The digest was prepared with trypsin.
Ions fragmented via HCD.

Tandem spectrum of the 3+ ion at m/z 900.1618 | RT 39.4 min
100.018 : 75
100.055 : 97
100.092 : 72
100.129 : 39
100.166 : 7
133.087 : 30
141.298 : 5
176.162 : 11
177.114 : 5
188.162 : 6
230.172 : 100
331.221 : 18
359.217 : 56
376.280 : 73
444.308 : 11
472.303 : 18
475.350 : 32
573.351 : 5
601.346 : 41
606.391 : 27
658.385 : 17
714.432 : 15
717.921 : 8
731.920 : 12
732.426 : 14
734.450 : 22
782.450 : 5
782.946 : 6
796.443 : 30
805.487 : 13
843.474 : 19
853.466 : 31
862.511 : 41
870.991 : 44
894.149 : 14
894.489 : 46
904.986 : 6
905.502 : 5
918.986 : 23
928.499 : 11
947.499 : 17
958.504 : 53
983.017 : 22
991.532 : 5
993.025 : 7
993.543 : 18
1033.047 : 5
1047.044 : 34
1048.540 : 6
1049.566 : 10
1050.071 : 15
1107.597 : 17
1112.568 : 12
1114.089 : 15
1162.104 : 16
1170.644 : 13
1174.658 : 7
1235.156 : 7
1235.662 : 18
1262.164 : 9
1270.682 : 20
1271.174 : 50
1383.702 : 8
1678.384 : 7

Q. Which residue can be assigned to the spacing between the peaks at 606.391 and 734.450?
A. The spacing of 128.059 matches glutamine (Q), whose residue mass is 128.059.

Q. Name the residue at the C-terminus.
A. The residue is lysine (K).

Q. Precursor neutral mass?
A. The calculation (m/z − 1.00728) × 3 returns 2697.464 Da.

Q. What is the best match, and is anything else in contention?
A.
1) (tmt)-EIELEDK(tmt)FENMGAQMVK(tmt) | almost certain

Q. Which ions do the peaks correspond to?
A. whole tag = 230.172 | a1 = 331.221 | b1 = 359.217 | y1 = 376.280 | a2 = 444.308 | b2 = 472.303 | y2 = 475.350 | a3 = 573.351 | b3 = 601.346 | y3 = 606.391 | b7^2+ = 658.385 | b4 = 714.432 | b8^2+ = 731.920 | b8^2+ iso1 = 732.426 | y4 = 734.450 | b9^2+ = 796.443 | y5 = 805.487 | b5 = 843.474 | b10^2+ = 853.466 | y6 = 862.511 | y11^2+ = 870.991 | parent-H2O^3+ = 894.149 | parent-NH3^3+ = 894.489 | b11^2+ = 918.986 | y12^2+ = 928.499 | b12^2+ = 947.499 | b6 = 958.504 | b13^2+ = 983.017 | y13^2+ = 993.025 | b14^2+ = 1047.044 | y14^2+ = 1049.566 | y14^2+ iso1 = 1050.071 | y8 = 1107.597 | b15^2+ = 1112.568 | y15^2+ = 1114.089 | b16^2+ = 1162.104 | y16^2+ = 1170.644 | y10 = 1383.702

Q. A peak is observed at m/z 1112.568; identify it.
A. The m/z 1112.568 peak is b15^2+, meaning the first 15 residues (EIELEDKFENMGAQM), charge 2+.

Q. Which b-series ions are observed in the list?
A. b1, b2, b3, b4, b5, b6, b7, b8, b9, b10, b11, b12, b13, b14, b15 and b16.